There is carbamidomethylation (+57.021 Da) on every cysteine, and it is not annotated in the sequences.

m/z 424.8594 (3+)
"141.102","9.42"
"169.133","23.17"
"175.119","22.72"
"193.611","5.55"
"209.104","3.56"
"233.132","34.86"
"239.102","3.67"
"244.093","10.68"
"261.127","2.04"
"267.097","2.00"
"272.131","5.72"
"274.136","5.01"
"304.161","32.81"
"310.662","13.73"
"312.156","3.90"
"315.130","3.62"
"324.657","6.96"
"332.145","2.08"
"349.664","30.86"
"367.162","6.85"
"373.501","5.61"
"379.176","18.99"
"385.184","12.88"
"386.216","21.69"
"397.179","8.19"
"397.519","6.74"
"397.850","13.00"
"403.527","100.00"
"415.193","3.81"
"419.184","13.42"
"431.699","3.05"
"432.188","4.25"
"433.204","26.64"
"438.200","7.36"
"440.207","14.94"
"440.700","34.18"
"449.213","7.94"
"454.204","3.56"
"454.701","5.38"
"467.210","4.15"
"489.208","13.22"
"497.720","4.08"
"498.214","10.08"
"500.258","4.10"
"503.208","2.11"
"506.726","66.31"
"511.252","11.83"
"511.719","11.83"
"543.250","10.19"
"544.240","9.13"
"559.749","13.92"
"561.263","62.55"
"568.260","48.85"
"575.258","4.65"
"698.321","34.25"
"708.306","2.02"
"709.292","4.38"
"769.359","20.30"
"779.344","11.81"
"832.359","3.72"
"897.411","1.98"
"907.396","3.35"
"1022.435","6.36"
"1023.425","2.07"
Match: M[Oxidation]IDQAHQEER
Confidence: almost certain
Runners-up: -
Molecular formula: C50H81N17O20S; Calculated mass: 1271.5564 Da; Mass error: -0.1 ppm; Intensity explained: 66%; Source protein: Eukaryotic translation initiation factor 3 subunit K (EIF3K, Q9UBQ5); Organism: Homo sapiens
Identified fragments: y1 at 175.119; AH internal at 209.104; a2 at 233.132; DQ internal at 244.093; b2 at 261.127; y4-H2O++ at 272.131; y2 at 304.161; b3-CH4SO at 312.156; DQA internal at 315.130; y5++ at 349.664; y6++ at 385.184; p-CH4SO+++ at 403.527; y3-H2O at 415.193; p-NH3+++ at 419.184; y3 at 433.204; y7-H2O++ at 440.207; y7-NH3++ at 440.700; y7++ at 449.213; y8-H2O++ at 497.720; y8-NH3++ at 498.214; y8++ at 506.726; b5-CH4SO at 511.252; y4-H2O at 543.250; y4-NH3 at 544.240; y4 at 561.263; y5 at 698.321; y6 at 769.359; y7 at 897.411

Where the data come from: The analysed material came from Homo sapiens. Experimental condition: run type: fraction series; strain: Jurkat; material: cell lysate; extract: ubiquitinated peptides (COFRADIC enrichment); method: Q Exactive. The technique used to fragment the peptides was HCD.